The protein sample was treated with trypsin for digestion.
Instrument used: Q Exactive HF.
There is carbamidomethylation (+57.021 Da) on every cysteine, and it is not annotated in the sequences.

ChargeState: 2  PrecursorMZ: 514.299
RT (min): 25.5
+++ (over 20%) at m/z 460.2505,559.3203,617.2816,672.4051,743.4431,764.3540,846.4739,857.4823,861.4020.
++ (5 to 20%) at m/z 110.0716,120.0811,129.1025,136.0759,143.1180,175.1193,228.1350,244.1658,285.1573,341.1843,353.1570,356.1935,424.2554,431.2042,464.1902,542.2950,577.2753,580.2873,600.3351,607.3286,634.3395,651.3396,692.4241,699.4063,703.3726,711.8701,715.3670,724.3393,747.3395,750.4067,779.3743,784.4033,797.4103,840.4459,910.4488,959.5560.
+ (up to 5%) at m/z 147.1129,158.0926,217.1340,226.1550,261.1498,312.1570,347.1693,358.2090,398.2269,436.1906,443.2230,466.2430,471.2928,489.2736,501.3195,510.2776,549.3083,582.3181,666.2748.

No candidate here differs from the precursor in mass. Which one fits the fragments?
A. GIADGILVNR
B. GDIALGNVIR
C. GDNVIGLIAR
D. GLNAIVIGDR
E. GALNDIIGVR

Option D.

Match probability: 0.99
Explained peaks:
- y1, 175.1193
- y3, 347.1693
- y4, 460.2505
- y5, 559.3203
- y6, 672.4051
- y7, 743.4431
- y8, 857.4823
- b3, 285.1573
- b4, 356.1935
- y1-NH3, 158.0926
- y4-NH3, 443.2230
- y5-NH3, 542.2950
- a2, 143.1180